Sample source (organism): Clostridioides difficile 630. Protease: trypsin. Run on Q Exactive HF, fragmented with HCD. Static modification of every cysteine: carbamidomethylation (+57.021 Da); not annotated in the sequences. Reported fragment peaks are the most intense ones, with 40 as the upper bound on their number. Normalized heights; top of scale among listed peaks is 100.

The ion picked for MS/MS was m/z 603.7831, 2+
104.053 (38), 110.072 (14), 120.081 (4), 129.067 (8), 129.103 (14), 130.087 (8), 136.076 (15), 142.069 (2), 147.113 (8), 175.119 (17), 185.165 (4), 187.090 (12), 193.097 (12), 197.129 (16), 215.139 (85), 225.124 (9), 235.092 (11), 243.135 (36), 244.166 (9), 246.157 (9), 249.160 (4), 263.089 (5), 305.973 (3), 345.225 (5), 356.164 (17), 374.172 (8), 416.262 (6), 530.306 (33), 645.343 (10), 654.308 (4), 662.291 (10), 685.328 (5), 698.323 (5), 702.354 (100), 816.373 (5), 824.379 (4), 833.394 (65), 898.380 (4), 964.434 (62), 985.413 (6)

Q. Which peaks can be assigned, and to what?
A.
| m/z | ion |
|---|---|
| 175.12 | y1 +R |
| 246.16 | y2 +A |
| 345.23 | y3 +V |
| 416.26 | y4 +A |
| 530.31 | y5 +N |
| 702.35 | y7 +GD |
| 833.39 | y8 +M |
| 964.43 | y9 +M |
| 243.14 | b2 +EI |
| 374.17 | b3 +M |
| 685.33 | y7-17 |
| 816.37 | y8-17 |
| 225.12 | b2-18 |
| 356.16 | b3-18 |
| 215.14 | a2 |
| 235.09 | internal MM-28 |
| 263.09 | internal MM |
| 104.05 | Imm-M |

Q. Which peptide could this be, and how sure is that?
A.
  EIMMGDNAVAR | 0.99

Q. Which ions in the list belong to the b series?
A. b2 and b3.